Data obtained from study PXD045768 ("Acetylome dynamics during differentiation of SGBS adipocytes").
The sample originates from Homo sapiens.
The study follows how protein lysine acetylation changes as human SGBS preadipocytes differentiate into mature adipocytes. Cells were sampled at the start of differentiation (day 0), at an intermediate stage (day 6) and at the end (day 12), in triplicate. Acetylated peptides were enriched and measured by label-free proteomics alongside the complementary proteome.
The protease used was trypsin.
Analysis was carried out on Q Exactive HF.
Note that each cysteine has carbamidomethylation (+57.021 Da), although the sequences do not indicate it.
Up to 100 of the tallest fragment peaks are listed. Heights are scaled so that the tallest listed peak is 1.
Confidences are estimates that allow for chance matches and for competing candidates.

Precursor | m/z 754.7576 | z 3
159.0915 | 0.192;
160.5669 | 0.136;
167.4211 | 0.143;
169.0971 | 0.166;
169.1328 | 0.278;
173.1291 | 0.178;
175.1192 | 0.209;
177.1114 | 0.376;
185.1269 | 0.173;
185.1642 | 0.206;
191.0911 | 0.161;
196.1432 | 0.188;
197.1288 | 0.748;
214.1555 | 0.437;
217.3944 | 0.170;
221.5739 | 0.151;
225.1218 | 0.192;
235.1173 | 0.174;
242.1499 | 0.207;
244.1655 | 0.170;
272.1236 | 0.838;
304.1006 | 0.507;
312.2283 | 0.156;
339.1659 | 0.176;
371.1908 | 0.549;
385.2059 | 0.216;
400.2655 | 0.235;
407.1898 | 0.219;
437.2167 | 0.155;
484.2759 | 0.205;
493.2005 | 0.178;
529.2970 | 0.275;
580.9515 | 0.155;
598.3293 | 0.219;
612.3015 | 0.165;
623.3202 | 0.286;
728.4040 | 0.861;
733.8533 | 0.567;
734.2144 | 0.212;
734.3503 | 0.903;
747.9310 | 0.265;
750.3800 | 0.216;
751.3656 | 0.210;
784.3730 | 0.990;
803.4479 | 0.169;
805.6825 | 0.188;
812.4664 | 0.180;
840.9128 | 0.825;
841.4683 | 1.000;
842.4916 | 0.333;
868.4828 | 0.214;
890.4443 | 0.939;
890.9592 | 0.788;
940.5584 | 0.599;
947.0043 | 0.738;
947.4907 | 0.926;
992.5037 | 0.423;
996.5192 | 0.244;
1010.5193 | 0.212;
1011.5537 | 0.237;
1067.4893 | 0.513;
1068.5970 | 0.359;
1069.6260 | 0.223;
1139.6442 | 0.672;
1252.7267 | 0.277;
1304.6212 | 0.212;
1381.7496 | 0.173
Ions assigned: y(2) 244.1655, y(3) 400.2655, y(6) 728.4040, y(8) 940.5584, y(9) 1068.5970, y(10) 1139.6442, y(11) 1252.7267, y(13)^2 747.9310, b(2) 242.1499, b(9) 1010.5193, y(14)-NH3^2 803.4479, b(2)-NH3 225.1218, b(3)-NH3 339.1659, b(6)-NH3 623.3202, b(7)-H2O 750.3800, b(7)-NH3 751.3656, b(9)-H2O 992.5037, a(2) 214.1555, QLE internal 371.1908, LQLE internal 484.2759
Candidate: QLNGNLQLELAQVLAQERPK
Estimated confidence: fairly confident
PTMs: none | Monoisotopic mass: 2261.2492 Da | Precursor error: +0.8 ppm | Matched intensity: 28% | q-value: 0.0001 | Protein: Fatty acid synthase (FASN, P49327) | Location: 1189-1208 | Taxon: Homo sapiens | Precursor neutral mass: 2261.251 Da | Termini: one end was not made by the enzyme | Order taken from the database: Q1-L2, N3-Q7, L8-E9, V13-L14, A15-E17, P19-K20